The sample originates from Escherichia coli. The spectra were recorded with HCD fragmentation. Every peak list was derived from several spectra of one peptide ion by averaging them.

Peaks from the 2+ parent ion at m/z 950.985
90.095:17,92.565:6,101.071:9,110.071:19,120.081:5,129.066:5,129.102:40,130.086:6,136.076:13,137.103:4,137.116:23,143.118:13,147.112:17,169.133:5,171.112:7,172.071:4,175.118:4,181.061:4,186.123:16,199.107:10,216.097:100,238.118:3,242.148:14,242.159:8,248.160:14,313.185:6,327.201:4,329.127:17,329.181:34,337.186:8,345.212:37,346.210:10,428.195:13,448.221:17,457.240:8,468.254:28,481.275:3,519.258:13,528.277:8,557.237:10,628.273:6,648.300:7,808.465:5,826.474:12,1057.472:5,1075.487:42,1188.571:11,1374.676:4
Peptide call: TNLQAGKLPAC[+57.0215]VEACPTK
Certainty: 99%
Modified residues: carbamidomethylation on C11
Molecular formula: C80H137N23O26S2
Theoretical neutral mass: 1899.9547 Da
Share of listed intensity explained: 74%
Order taken from the database: T1-N2, G6-K7, P9-V12
Assignments: 147.11 -> y1+ +K, 248.16 -> y2+ +T, 345.21 -> y3+ +P, 448.22 -> y4+ +C, 519.26 -> y5+ +A, 648.30 -> y6+ +E, 1075.49 -> y10+, 1188.57 -> y11+ +L, 216.10 -> b2+ +TN, 329.18 -> b3+ +L, 457.24 -> b4+ +Q, 528.28 -> b5+ +A, 826.47 -> b8+ +GKL, 129.10 -> y1-H2O+, 130.09 -> y1-NH3+, 327.20 -> y3-H2O+, 1057.47 -> y10-H2O+, 808.47 -> b8-H2O+, 129.07 -> internal AG, 171.11 -> internal PT-CO, 186.12 -> internal GK, 199.11 -> internal PT, 242.15 -> internal LQ, 313.19 -> internal LQA, 329.13 -> internal PAC[+57.0215], 428.20 -> internal PAC[+57.0215]V, 557.24 -> internal PAC[+57.0215]VE, 628.27 -> internal PAC[+57.0215]VEA, 101.07 -> imm Q, 346.21 -> y3+ iso1